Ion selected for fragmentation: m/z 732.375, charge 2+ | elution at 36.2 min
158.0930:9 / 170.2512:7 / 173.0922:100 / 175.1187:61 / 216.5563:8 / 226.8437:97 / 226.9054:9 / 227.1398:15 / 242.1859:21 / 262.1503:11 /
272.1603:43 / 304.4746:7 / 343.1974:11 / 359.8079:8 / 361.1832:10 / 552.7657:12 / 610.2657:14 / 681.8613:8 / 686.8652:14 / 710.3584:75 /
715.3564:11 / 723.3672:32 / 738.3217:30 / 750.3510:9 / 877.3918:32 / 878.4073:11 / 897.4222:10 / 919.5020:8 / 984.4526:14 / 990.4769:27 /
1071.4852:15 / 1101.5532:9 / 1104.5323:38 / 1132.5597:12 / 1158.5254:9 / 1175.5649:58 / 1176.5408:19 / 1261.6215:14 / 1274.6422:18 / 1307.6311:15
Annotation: y1 +R (175.1187), y2 +S (262.1503), y5 +C[Carbamidomethyl]ST (610.2657), y6 +Q (738.3217), b2 +TA (173.0922), b3 +V (272.1603), b4 +A (343.1974), b10 (1101.5532), y1-NH3 (158.0930), y7-NH3 (877.3918), y8-NH3 (990.4769), y9-NH3 (1104.5323), y9-NH3++ (552.7657), y10-NH3 (1175.5649), y11-NH3 (1274.6422), precursor-H2O++ (723.3672)
Best match: TAVANLRQC[Carbamidomethyl]STSR (99%)
Mods: carbamidomethylation on C9
Elemental formula: C57H102N22O21S
Calculated mass: 1462.7311 Da
Backbone bonds with an ion: 8 of 12
Organism: Equus caballus
Specificity: one end was not made by the enzyme

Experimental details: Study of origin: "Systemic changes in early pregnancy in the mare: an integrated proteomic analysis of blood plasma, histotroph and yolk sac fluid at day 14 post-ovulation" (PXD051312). Origin (species): Equus caballus. The enzyme used for digestion was trypsin. Precursor fragmentation: HCD.